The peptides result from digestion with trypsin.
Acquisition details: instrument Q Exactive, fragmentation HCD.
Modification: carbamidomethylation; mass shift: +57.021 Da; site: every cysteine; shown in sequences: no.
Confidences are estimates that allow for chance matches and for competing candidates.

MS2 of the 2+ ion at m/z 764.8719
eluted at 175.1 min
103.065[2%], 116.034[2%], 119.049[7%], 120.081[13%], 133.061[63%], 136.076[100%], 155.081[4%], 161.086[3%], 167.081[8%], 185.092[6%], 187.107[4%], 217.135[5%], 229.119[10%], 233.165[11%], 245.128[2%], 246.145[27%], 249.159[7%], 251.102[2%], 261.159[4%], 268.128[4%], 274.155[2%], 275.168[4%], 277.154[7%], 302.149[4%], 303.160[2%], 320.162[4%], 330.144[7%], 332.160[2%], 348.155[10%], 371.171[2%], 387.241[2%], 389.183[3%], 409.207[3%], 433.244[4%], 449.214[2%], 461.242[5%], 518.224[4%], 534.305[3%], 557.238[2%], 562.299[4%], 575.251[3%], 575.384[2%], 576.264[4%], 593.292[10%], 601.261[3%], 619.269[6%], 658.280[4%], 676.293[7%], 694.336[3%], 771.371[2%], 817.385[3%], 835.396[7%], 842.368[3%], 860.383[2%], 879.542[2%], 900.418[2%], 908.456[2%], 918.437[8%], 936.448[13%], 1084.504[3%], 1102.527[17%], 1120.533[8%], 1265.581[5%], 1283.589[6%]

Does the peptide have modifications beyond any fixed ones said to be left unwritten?
No, none to report.

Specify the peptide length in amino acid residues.
A total of 14 residues.

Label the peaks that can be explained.
133.061: y1 +N
246.145: y2 +L
409.207: y3 +Y
593.292: y5 +PS
694.336: y6 +T
261.159: b2 +FL
562.299: b5 +GPF
835.396: b8 +SGE
936.448: b9 +T
1120.533: b11 +PS
1283.589: b12 +Y
116.034: y1-NH3
229.119: y2-NH3
576.264: y5-NH3
817.385: b8-H2O
918.437: b9-H2O
1102.527: b11-H2O
1265.581: b12-H2O
233.165: a2
534.305: a5
155.081: internal GP
167.081: internal PS-H2O
185.092: internal PS
217.135: internal PF-CO
245.128: internal PF
249.159: internal YL-CO
251.102: internal SY
277.154: internal YL
302.149: internal GPF
330.144: internal PSY-H2O
332.160: internal PFS
348.155: internal PSY
389.183: internal GPFS
461.242: internal PSYL
518.224: internal PFSGE
619.269: internal PFSGET
120.081: immonium F
136.076: immonium Y

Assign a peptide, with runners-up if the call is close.
1. FLGPFSGETPSYLN | 0.99

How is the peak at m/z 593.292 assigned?
m/z 593.292 is assigned as y5, that is, the last 5 residues (PSYLN), charge 1+.